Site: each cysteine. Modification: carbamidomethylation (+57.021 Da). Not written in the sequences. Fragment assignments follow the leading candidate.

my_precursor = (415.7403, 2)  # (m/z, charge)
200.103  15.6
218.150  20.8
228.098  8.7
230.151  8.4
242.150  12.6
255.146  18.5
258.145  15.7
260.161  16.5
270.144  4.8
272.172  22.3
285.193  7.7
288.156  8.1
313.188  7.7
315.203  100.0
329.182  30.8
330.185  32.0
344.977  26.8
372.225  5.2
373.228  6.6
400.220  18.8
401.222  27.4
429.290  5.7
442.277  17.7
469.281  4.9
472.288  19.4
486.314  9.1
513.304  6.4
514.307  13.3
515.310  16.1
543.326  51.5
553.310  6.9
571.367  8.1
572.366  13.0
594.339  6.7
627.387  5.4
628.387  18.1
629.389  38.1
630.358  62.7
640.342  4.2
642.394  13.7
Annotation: y2 +PR at 272.172 | y4 +GI at 442.277 | y5 +T at 543.326 | y6 +S at 630.358 | b2 +K(+72.02)S at 288.156 | y2-NH3 at 255.146 | b2-H2O at 270.144 | a2 at 260.161
Sequence: K(+72.02)STGIPR
Probability correct: 90%
PTMs: lactylation on K1
Chemical formula: C35H63N11O12
Mass error: +0.3 ppm
Intensity explained: 27%
Cleavages seen: 4 of 6
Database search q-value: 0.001
Species: Homo sapiens
Measured neutral mass: 829.466 Da
Order not shown by the fragments: G4-I5, P6-R7

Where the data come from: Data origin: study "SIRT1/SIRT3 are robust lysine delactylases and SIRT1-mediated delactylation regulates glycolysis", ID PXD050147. The sample comes from Homo sapiens. Recorded for this sample: strain: HepG2; material: cells; health: hepatoblastoma; genotype: SIRT1 knockout; extract: lysine lactylation peptide enrichment (pan anti-Kla). Digestion: trypsin. Spectra were acquired by HCD fragmentation; the instrument was Q Exactive HF.